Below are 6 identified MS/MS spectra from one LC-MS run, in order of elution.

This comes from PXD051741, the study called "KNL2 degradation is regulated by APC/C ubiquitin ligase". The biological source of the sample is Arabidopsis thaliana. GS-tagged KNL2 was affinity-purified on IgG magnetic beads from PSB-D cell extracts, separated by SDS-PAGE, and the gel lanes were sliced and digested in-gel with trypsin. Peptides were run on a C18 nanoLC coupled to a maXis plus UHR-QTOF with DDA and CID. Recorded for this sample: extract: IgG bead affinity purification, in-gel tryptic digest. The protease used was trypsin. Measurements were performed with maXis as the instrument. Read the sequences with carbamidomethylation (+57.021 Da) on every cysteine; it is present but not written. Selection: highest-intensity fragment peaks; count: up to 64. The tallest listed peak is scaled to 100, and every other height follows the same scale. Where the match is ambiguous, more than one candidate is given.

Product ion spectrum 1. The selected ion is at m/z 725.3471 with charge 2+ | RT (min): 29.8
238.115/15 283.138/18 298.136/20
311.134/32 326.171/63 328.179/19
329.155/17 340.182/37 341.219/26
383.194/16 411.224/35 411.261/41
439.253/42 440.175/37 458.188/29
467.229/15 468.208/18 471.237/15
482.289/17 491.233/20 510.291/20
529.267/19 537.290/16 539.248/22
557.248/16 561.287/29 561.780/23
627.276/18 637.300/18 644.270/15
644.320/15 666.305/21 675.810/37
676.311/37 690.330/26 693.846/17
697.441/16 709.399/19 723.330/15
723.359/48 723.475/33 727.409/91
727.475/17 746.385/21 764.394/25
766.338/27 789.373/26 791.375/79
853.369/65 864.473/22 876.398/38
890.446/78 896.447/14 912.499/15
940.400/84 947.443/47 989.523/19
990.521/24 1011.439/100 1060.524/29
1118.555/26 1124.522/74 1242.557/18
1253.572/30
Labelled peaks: b3 326.171 | int PEIA 411.224 | a4 411.261 | b4 439.253 | y4-NH3 491.233 | b5 510.291 | y5 637.300 | y12^2 675.810 | y12^2 isotope 676.311 | y6 766.338 | y7-CH4SO 789.373 | y7 853.369 | y8-CH4SO 876.398 | y8 940.400 | y9-CH4SO 947.443 | y9 1011.439 | y10-CH4SO 1060.524 | y10 1124.522 | y11 1253.572
Proposed sequence: VPEIASSEEM(ox)VSR (high, 99%)
Modified residues: oxidation on M10
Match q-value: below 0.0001
Probable co-eluting peptide: EAQEVVTEADVEK [z=2] - b4 458.188 | y5 561.287 | y6 690.330 | y7 791.375 | y8 890.446 | y10 1118.555

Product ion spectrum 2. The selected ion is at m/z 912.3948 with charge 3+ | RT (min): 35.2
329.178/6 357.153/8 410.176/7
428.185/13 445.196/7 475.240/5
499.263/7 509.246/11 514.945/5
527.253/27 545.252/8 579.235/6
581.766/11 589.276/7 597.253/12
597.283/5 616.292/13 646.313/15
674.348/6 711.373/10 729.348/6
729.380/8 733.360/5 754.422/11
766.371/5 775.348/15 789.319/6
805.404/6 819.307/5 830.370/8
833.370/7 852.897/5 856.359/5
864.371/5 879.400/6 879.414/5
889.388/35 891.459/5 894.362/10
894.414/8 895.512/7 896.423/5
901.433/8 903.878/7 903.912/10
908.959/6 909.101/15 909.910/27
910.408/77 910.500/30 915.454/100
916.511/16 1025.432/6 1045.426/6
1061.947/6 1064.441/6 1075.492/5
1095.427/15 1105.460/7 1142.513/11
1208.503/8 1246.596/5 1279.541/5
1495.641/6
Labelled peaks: b6 357.153 | b7-H2O 410.176 | b7 428.185 | y7^2 445.196 | y3 475.240 | a8 499.263 | b8-H2O 509.246 | b8 527.253 | y10^2 581.766 | y4 589.276 | y5 646.313 | y6 775.348 | y7 889.388 | b14-H2O 1025.432 | y9 1075.492 | b15 1142.513
Proposed sequence: GGGGGAAVSGGEDAVDDNSSSVNEGNNWR (fairly high, 90%)
Modified residues: none
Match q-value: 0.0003

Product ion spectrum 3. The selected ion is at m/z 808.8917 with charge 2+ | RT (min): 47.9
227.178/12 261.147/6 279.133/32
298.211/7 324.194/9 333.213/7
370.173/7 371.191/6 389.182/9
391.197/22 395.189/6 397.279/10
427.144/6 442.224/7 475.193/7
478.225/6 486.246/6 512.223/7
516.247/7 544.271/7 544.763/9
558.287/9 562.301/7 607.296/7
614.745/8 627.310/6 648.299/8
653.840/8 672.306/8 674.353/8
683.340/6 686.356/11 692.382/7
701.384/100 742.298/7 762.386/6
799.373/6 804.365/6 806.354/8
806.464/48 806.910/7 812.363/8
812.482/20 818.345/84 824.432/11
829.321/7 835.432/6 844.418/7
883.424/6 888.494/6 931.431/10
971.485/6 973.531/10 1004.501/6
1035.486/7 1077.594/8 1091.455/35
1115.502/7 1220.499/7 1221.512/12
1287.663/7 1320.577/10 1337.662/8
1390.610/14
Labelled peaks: b2 227.178 | b3 298.211 | b4 397.279 | b6 686.356 | y7 818.345 | y8 931.431 | y9 1091.455 | y10 1220.499 | y12 1390.610
Proposed sequence: LIAVECIPMDDQGR (fairly high, 90%)
Modified residues: only the fixed ones
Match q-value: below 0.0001

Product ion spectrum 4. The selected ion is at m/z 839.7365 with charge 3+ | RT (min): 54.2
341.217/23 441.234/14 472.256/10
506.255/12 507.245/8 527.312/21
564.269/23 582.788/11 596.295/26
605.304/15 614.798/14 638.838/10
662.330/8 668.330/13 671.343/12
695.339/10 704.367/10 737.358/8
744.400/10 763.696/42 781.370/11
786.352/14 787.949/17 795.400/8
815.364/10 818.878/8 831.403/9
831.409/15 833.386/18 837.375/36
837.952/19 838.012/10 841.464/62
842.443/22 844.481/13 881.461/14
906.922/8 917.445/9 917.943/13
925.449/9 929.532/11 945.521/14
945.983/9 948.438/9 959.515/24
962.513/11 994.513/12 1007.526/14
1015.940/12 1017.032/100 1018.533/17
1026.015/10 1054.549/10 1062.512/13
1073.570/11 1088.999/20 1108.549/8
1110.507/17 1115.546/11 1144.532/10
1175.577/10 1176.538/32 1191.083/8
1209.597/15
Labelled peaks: y3 341.217 | b7^2 441.234 | b9^2 564.269 | b10^2 614.798 | b11-H2O^2 662.330 | b11^2 671.343 | y6 704.367 | b6 744.400 | y19^3 763.696 | b13^2 786.352 | y14^2 818.878 | b7 881.461 | b18^2 1088.999 | b9-NH3 1110.507 | y10 1176.538
Proposed sequence: LDYRPVHMDTLDDEIDTFPPK (fairly high, 90%)
Modified residues: none
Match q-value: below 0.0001

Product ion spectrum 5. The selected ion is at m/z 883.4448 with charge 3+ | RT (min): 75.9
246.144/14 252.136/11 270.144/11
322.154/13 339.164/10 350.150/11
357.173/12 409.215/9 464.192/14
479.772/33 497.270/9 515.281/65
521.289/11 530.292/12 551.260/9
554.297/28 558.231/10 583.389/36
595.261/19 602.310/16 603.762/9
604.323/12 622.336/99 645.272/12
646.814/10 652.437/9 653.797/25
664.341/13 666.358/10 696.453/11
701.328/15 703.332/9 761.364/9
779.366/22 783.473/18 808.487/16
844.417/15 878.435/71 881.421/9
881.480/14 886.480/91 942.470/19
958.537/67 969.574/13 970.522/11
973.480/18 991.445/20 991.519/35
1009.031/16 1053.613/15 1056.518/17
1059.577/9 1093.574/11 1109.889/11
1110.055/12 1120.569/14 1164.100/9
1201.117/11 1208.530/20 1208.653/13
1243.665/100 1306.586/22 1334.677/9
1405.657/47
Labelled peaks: a2 322.154 | b2 350.150 | b3 464.192 | y8^2 479.772 | y9-H2O^2 521.289 | y9^2 530.292 | y5 583.389 | y11^2 622.336 | y8 958.537 | b7 991.445 | y9 1059.577 | y11 1243.665 | b10 1306.586 | b11 1405.657
Proposed sequence: WYNPPWFSEVVPSTPYDPLVVR (fairly high, 90%)
Modified residues: none
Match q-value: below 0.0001

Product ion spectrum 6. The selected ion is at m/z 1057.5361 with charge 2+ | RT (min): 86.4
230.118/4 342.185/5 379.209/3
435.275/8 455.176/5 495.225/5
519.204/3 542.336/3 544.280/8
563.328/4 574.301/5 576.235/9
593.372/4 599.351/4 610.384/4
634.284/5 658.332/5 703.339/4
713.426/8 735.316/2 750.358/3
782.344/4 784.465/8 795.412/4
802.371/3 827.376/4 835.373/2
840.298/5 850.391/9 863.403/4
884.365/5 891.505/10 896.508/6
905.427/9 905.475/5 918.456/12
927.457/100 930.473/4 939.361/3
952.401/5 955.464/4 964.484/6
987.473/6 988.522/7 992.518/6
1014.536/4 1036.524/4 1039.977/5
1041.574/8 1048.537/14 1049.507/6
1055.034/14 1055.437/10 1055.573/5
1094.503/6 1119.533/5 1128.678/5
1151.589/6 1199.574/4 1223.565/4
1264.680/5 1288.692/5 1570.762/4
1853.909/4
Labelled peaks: y3 435.275 | y4 563.328 | b6-H2O 703.339 | b7 850.391 | y7 891.505 | y15-H2O^2 918.456 | y15^2 927.457 | p-H2O^2 1048.537 | y9 1151.589 | b10 1223.565 | y10 1264.680 | y15 1853.909
Proposed sequence: FIPFTDELMENTLQLFR (fairly high, 90%)
Modified residues: none
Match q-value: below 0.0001